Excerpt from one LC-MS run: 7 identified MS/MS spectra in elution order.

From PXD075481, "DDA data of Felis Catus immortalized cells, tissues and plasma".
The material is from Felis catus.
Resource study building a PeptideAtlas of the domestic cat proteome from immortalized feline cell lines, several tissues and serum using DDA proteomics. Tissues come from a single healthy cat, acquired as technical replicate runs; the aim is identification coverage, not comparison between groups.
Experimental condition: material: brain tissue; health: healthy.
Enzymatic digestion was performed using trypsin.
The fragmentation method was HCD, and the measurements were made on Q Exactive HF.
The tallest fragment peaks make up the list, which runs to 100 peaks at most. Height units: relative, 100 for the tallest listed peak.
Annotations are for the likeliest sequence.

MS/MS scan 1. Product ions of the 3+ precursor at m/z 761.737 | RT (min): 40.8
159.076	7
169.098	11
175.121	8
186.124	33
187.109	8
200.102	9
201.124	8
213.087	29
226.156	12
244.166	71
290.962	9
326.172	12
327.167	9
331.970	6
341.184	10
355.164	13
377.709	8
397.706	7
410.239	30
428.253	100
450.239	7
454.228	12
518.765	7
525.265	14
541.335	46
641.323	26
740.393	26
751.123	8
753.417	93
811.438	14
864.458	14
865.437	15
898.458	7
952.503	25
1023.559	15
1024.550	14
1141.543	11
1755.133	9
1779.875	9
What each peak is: {"244.17": "y2", "428.25": "y4", "541.34": "y5", "753.42": "y7", "952.50": "y9", "1023.56": "y10", "159.08": "b2", "641.32": "b7", "740.39": "b8", "811.44": "b9", "898.46": "b10", "226.16": "y2-H2O", "410.24": "y4-H2O", "864.46": "y8-NH3", "397.71": "b9-NH3++", "1141.54": "b13-H2O", "169.10": "int(PA)", "186.12": "int(GK)", "187.11": "int(SV)", "200.10": "int(AQ)", "213.09": "int(PD)", "326.17": "int(PDI)", "355.16": "int(PAAD)", "454.23": "int(QPDI)", "525.27": "int(PAADVA)"}
ID: TGKPAADVASSSSVAAQPDIPSPK with an M+2 precursor
Confidence: high

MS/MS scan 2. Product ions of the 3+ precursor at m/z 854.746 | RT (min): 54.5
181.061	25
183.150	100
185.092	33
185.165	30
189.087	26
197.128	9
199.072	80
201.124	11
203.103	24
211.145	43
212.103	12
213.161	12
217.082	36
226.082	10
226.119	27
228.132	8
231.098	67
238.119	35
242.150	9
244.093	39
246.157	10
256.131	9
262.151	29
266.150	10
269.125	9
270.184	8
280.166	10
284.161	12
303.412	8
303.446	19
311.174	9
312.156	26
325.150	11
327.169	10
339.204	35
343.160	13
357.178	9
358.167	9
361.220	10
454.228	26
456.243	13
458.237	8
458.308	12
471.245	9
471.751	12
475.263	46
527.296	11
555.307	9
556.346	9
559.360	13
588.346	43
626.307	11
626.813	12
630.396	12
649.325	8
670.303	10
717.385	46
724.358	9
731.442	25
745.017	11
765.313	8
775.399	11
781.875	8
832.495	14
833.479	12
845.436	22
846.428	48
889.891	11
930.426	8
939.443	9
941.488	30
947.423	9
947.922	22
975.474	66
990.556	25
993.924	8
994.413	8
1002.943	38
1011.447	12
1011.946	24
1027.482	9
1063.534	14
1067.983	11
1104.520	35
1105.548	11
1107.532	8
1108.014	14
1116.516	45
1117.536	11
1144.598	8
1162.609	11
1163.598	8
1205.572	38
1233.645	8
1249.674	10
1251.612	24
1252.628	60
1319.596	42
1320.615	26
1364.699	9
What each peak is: {"262.15": "y2", "361.22": "y3", "475.26": "y4", "588.35": "y5", "717.39": "y6", "846.43": "y7", "975.47": "y8", "1104.52": "y9", "1205.57": "y10", "1319.60": "y11", "724.36": "y12++", "781.88": "y13++", "889.89": "y15++", "947.42": "y16++", "1011.45": "y17++", "1067.98": "y18++", "1116.52": "y19++", "217.08": "b2", "458.24": "y4-NH3", "1002.94": "y17-NH3++", "1107.53": "y19-H2O++", "1108.01": "y19-NH3++", "199.07": "b2-H2O", "312.16": "b3-H2O", "670.30": "b12-NH3++", "189.09": "a2", "339.20": "int(PLQ)", "357.18": "int(LQD)", "454.23": "int(PLQD)", "456.24": "int(ELNV)", "947.92": "y16++ isotope", "1011.95": "y17++ isotope"}
ID: ESLPLQDTDDKNTEEEELNVSR with an M+1 precursor
Confidence: very high

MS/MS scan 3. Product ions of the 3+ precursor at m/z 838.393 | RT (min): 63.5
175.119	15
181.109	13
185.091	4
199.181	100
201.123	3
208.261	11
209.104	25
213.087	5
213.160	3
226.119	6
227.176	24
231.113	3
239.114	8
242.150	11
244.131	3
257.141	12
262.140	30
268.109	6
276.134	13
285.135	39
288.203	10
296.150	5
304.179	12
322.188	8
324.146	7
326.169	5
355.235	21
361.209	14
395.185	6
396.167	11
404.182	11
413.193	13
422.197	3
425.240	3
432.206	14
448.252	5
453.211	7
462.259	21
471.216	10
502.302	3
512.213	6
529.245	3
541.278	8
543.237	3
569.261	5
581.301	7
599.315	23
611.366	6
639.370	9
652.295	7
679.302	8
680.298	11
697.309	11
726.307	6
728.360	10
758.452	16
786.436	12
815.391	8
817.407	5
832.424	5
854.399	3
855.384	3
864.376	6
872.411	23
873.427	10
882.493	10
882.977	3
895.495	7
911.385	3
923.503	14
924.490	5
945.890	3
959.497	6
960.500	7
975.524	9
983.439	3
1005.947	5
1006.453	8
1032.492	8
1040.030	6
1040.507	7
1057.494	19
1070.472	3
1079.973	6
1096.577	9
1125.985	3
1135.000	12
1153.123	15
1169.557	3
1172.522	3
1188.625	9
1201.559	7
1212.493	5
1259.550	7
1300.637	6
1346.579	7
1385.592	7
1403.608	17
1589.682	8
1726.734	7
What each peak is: {"262.14": "y2", "361.21": "y3", "181.11": "y3++", "462.26": "y4", "599.32": "y5", "728.36": "y6", "815.39": "y7", "872.41": "y8", "1057.49": "y10", "529.25": "y10++", "1172.52": "y11", "1259.55": "y12", "1346.58": "y13", "1403.61": "y14", "1589.68": "y15", "1726.73": "y16", "1005.95": "y18++", "227.18": "b2", "355.24": "b3", "502.30": "b4", "639.37": "b5", "786.44": "b6", "923.50": "b7", "244.13": "y2-H2O", "581.30": "y5-H2O", "854.40": "y8-H2O", "855.38": "y8-NH3", "983.44": "y9-NH3", "1385.59": "y14-H2O", "1070.47": "y19-H2O++", "1135.00": "y20-NH3++", "199.18": "a2", "611.37": "a5", "895.50": "a7", "201.12": "int(TV)", "239.11": "int(HT)", "242.15": "int(IQ)", "257.14": "int(FH-CO)", "276.13": "int(QF)", "285.14": "int(FH)", "296.15": "int(HW-CO)", "324.15": "int(HW)", "413.19": "int(QFH)", "422.20": "int(HFH)", "432.21": "int(FHF)", "453.21": "int(HTVD)", "471.22": "int(FHW)", "569.26": "int(FHFH)", "1006.45": "y18++ isotope"}
ID: LIQFHFHWGSSDGQGSEHTVDK with an M+1 precursor
Confidence: very high

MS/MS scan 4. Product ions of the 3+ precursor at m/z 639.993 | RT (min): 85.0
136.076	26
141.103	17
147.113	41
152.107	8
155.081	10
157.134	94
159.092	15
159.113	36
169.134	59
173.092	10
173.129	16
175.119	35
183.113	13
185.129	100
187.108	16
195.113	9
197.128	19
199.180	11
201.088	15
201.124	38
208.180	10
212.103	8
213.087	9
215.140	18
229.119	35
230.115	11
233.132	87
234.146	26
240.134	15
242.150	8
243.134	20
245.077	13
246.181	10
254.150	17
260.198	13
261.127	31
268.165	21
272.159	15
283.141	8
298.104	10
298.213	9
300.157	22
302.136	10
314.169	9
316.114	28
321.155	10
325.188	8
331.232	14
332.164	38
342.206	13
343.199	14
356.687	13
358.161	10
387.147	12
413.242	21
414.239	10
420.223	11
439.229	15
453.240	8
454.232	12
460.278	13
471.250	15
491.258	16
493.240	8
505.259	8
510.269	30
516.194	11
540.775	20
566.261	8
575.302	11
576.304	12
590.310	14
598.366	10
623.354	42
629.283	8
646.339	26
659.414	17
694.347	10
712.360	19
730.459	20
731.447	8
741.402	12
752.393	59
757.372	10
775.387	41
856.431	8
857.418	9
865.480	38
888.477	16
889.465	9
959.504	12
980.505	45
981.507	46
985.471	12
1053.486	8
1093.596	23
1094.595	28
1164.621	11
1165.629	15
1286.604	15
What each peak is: {"147.11": "y1", "234.15": "y2", "420.22": "y3", "491.26": "y4", "741.40": "y6", "856.43": "y7", "985.47": "y8", "493.24": "y8++", "1286.60": "y11", "261.13": "b2", "332.16": "b3", "197.13": "b2-CH4SO", "268.17": "b3-CH4SO", "233.13": "a2", "159.09": "imm W"}
ID: M(ox)IALSVDSVEDHLAWSK with an M+1 precursor
Confidence: high

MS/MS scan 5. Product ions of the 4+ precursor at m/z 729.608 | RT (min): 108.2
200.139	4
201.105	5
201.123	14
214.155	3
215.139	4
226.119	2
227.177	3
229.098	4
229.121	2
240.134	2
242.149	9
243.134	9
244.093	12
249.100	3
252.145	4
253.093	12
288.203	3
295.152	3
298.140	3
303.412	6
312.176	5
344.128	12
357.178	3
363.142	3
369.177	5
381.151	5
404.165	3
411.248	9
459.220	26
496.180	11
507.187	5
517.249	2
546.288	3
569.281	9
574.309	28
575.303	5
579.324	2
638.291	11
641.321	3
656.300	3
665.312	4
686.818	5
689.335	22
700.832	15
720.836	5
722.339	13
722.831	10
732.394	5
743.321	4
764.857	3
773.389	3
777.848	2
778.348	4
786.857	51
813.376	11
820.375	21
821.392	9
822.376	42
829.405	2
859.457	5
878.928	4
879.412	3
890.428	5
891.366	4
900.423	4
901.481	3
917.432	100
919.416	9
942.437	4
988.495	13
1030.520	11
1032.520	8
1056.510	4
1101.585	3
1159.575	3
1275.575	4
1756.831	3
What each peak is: {"312.18": "y2", "411.25": "y3", "574.31": "y4", "689.34": "y5", "820.38": "y6", "917.43": "y7", "459.22": "y7++", "1030.52": "y8", "1159.58": "y19++", "773.39": "y19+++", "244.09": "b2", "381.15": "b3", "496.18": "b4", "891.37": "b7", "1275.58": "b10", "638.29": "b10++", "686.82": "b11++", "722.34": "b12++", "786.86": "b13++", "822.38": "b14++", "1756.83": "b15", "878.93": "b15++", "295.15": "y2-NH3", "363.14": "b3-H2O", "777.85": "b13-H2O++", "778.35": "b13-NH3++", "813.38": "b14-H2O++", "214.16": "int(LQ-CO)", "242.15": "int(LQ)", "253.09": "int(HD)", "298.14": "int(PAE)", "344.13": "int(PMD)", "369.18": "int(PAEA)", "507.19": "int(PMDY)", "743.32": "int(PMDYVH)"}
ID: DQHDTFFLRDPAEALQLPMDYVHR with an M+1 precursor
Confidence: high

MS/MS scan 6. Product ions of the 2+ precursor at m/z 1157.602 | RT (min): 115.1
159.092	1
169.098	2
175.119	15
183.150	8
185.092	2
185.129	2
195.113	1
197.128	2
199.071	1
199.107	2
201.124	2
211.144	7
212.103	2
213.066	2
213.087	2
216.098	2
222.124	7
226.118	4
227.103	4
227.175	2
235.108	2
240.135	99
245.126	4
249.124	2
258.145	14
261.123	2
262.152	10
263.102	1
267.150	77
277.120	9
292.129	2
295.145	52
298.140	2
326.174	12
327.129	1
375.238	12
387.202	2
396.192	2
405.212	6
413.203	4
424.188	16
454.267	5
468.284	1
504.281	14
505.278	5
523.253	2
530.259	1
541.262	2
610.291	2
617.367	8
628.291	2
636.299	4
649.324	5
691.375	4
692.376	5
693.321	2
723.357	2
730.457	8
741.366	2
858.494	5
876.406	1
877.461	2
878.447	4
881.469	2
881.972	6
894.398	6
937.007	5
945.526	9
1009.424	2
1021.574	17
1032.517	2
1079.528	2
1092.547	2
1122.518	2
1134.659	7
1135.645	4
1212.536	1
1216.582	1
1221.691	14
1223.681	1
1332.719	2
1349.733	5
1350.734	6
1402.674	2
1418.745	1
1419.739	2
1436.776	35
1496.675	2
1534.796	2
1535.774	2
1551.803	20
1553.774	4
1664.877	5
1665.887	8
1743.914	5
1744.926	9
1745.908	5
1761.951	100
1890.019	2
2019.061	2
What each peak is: {"175.12": "y1", "262.15": "y2", "375.24": "y3", "504.28": "y4", "617.37": "y5", "730.46": "y6", "858.49": "y7", "1021.57": "y8", "1134.66": "y9", "1221.69": "y10", "1349.73": "y11", "1436.78": "y12", "1551.80": "y13", "1664.88": "y14", "1761.95": "y15", "881.47": "y15++", "1890.02": "y16", "945.53": "y16++", "2019.06": "y17", "295.15": "b2", "424.19": "b3", "649.32": "b5", "877.46": "b7", "1092.55": "b9", "245.13": "y2-NH3", "1332.72": "y11-NH3", "1418.75": "y12-H2O", "1419.74": "y12-NH3", "1534.80": "y13-NH3", "1743.91": "y15-H2O", "1744.93": "y15-NH3", "937.01": "y16-NH3++", "267.15": "a2", "396.19": "a3", "183.15": "int(PL-CO)", "201.12": "int(SI)", "211.14": "int(PL)", "216.10": "int(SQ)", "227.18": "int(LI)", "240.14": "int(EK-H2O)", "249.12": "int(FE-CO)", "258.15": "int(EK)", "277.12": "int(FE)", "292.13": "int(YQ)", "326.17": "int(PLD)", "387.20": "int(FEK-H2O)", "405.21": "int(FEK)", "413.20": "int(PLDS)", "454.27": "int(KPLD)", "468.28": "int(EKPL)", "541.26": "int(PLDSQ)", "881.97": "y15++ isotope", "1350.73": "y11 isotope", "1665.89": "y14 isotope"}
ID: FFEKPLDSQSIYQLIEISR with an M+1 precursor
Confidence: very high

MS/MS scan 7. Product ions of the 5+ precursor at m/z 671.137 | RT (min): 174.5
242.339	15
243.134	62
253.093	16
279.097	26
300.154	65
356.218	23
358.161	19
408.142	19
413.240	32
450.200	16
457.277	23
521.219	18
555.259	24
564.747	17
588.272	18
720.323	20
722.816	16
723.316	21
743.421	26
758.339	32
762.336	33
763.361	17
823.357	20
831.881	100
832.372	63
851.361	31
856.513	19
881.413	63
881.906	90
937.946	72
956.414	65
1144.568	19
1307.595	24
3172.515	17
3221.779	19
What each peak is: {"762.34": "y7", "450.20": "y8++", "956.41": "y9", "1307.60": "y12", "722.82": "y13++", "758.34": "y14++", "831.88": "y15++", "881.41": "y16++", "937.95": "y17++", "279.10": "b2", "408.14": "b3", "521.22": "b4", "720.32": "b6", "851.36": "b7", "588.27": "y11-NH3++", "823.36": "y15-NH3++", "243.13": "int(EL)", "253.09": "int(HD)", "300.15": "int(GLE)", "356.22": "int(LEL)", "358.16": "int(DEL)", "413.24": "int(GLEL)", "723.32": "y13++ isotope"}
ID: YDELAQMLVGLELLVFAHDHVGHGQSEGER with an M+2 precursor
Confidence: high